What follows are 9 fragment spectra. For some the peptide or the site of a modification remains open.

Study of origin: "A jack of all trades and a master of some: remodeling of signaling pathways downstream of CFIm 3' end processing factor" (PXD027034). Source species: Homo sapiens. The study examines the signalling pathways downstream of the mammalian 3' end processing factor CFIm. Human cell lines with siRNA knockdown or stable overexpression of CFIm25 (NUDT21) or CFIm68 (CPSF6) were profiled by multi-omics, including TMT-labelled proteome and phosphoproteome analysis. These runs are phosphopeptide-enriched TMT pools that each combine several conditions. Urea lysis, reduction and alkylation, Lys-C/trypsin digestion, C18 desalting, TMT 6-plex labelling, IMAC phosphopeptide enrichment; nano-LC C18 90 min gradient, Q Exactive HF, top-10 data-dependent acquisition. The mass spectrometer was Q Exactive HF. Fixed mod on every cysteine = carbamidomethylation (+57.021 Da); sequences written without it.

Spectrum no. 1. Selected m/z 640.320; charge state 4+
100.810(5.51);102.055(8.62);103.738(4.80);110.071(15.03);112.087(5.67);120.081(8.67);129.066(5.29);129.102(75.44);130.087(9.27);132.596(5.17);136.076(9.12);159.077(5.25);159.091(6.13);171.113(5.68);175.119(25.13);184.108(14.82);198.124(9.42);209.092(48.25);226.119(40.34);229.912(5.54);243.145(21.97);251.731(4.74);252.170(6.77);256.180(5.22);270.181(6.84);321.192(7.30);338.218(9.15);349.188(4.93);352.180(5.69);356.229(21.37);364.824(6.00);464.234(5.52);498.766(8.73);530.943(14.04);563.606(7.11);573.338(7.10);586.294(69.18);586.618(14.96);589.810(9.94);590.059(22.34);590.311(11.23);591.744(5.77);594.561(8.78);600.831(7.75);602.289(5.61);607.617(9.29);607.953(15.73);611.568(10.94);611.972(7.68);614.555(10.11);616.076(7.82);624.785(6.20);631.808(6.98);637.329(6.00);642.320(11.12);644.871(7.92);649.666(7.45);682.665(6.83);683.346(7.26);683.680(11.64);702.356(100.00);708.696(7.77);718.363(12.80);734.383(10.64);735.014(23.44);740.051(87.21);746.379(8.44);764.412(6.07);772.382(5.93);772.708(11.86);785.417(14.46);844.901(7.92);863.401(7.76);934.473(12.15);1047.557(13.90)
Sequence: unknown

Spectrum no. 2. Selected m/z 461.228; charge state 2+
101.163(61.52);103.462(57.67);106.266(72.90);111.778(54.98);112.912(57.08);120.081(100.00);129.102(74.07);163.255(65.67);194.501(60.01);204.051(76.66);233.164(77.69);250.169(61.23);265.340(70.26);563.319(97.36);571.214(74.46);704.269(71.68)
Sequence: no confident match

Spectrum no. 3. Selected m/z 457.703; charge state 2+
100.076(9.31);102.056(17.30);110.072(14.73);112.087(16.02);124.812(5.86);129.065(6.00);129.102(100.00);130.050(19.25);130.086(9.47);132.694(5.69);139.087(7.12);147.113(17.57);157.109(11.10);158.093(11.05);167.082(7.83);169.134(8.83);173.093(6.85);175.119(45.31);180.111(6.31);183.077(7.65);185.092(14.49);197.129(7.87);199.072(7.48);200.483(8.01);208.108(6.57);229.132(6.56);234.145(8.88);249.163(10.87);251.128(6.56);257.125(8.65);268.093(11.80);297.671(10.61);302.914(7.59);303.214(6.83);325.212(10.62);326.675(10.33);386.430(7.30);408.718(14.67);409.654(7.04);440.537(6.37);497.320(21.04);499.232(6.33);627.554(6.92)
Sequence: no confident match

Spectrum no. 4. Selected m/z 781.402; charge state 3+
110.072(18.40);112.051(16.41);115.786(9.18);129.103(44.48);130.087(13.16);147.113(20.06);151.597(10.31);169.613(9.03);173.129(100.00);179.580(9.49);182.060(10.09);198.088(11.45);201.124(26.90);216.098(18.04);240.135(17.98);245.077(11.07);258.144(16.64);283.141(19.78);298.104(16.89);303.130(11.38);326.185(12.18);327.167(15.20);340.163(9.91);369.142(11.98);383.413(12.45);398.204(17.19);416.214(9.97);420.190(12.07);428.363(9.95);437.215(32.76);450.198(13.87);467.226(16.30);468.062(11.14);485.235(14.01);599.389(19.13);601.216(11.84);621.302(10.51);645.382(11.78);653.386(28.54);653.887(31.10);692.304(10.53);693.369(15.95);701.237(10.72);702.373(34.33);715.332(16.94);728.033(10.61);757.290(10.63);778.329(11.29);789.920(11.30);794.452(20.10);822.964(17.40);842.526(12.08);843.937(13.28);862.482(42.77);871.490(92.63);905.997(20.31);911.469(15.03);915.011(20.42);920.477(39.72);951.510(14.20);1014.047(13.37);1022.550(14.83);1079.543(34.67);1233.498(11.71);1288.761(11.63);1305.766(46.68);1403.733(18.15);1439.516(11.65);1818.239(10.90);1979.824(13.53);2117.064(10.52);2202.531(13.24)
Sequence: no confident match

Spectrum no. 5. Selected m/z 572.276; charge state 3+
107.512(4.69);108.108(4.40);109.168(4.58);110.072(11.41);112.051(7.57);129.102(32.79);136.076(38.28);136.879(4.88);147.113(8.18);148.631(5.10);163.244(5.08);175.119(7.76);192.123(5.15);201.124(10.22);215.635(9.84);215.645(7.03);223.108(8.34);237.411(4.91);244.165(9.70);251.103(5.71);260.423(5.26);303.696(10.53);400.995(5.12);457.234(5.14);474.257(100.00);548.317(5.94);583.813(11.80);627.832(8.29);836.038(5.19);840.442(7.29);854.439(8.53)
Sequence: no peptide assigned

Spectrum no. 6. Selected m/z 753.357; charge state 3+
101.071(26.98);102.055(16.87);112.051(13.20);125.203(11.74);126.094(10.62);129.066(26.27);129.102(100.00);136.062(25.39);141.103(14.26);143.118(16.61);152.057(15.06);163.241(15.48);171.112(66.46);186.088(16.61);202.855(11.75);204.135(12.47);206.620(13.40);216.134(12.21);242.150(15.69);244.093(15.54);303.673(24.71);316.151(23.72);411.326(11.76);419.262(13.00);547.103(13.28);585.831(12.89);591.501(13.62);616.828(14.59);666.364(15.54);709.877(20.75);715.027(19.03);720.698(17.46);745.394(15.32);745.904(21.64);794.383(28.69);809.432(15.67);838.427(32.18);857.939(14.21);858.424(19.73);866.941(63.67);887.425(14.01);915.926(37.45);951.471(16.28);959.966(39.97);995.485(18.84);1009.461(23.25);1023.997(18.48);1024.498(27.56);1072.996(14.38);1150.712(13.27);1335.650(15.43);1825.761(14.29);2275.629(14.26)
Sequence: LGAGEGGEASVS(ph)PEKTSTTSKGK (90%)
Identified fragments:
y2: 204.135
y4: 419.262
y8: 809.432
y15 2+: 794.383
y17 2+: 887.425
y18 2+: 915.926
y22 2+: 1072.996
b2: 171.112
b3: 242.150
y1-H2O: 129.102
y12-H3PO4 2+: 616.828
y13-H3PO4 2+: 666.364
y14-H3PO4 2+: 709.877
y15-H3PO4 2+: 745.394
y17-H3PO4 2+: 838.427
y18-H3PO4 2+: 866.941
y20-H3PO4 2+: 959.966
y21-H3PO4 2+: 995.485
y22-H3PO4 2+: 1023.997
a2: 143.118
parent-H3PO4 3+: 720.698
internal GA-CO: 101.071
internal GA: 129.066
internal GAG: 186.088
internal SK: 216.134
internal GEG: 244.093
immonium E: 102.055
y15-H3PO4 2+ isotope: 745.904
y22-H3PO4 2+ isotope: 1024.498

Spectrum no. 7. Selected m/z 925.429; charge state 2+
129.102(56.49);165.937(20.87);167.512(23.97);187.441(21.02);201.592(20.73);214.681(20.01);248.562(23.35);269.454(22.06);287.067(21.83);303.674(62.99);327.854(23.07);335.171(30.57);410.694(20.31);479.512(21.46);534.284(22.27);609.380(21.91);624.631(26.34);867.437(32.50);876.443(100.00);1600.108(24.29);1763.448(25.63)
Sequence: no confident match

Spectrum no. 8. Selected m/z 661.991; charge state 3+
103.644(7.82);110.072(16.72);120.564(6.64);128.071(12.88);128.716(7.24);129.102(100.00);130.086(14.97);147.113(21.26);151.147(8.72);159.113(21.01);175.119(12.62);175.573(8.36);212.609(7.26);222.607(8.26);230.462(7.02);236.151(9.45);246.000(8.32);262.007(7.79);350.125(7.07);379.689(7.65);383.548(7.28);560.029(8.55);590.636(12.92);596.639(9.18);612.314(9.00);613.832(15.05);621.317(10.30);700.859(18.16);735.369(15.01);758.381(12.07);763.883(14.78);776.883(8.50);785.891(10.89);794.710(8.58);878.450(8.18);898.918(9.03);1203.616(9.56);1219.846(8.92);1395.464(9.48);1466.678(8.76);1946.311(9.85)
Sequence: no reliable match

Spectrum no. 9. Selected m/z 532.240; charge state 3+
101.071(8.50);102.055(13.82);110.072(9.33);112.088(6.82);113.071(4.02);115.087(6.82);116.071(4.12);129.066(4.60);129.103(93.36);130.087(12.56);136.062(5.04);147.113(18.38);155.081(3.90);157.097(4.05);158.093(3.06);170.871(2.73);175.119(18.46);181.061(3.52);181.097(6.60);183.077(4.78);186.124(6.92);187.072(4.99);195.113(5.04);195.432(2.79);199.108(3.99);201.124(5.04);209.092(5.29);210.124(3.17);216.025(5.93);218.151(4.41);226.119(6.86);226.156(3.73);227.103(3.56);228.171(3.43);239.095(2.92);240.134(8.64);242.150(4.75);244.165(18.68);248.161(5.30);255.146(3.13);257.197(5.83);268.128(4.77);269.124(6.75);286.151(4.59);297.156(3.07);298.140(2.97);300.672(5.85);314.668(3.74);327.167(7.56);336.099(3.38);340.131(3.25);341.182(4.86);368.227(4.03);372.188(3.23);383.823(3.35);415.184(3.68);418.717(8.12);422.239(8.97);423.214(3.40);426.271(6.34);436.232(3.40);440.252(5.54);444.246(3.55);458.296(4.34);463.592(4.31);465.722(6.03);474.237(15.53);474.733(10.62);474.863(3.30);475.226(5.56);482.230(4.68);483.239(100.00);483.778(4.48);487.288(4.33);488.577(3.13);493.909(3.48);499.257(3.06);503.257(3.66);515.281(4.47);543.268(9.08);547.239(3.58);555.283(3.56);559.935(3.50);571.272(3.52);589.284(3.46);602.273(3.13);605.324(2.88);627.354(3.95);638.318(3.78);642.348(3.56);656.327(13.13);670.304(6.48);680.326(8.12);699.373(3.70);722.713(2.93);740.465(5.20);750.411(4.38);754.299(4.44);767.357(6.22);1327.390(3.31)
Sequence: not identified